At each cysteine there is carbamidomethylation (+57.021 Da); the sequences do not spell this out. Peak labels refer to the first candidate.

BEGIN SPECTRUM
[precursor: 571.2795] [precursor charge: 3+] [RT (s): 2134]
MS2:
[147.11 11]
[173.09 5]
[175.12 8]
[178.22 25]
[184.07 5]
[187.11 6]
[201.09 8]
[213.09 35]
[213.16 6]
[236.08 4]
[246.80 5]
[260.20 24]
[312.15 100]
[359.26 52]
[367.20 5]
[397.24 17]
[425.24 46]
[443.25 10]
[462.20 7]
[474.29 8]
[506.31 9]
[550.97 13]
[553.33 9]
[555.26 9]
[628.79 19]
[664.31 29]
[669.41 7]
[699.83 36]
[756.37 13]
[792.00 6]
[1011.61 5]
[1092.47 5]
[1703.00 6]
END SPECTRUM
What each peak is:
- y1 +R, 175.12
- y9 2+, 555.26
- y10 2+ +F, 628.79
- y11 2+ +A, 664.31
- y12 2+ +A, 699.83
- y13 2+ +I, 756.37
- b2 +EA, 201.09
- b4-H2O, 367.20
- a2, 173.09
Sequence: EAIAAFGRGECFVER, 90%
Modifications: only the fixed ones
Chemical formula: C74H114N22O23S
Intensity explained: 24%
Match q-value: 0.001
Protein's organism: Mycolicibacterium smegmatis
Residues whose order the peaks leave open: E1-A2, G7-E14

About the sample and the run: The sample material stems from Mycolicibacterium smegmatis. Sample conditions: material: cells; genotype: wild type (untagged); time: stationary phase (24 h); medium: Middlebrook 7H9 with 0.2% glycerol and 0.05% Tween 80; extract: anti-FLAG immunoprecipitation eluate. The protease used was trypsin. The mass spectrometer used was Orbitrap Fusion Lumos, with HCD as the fragmentation method.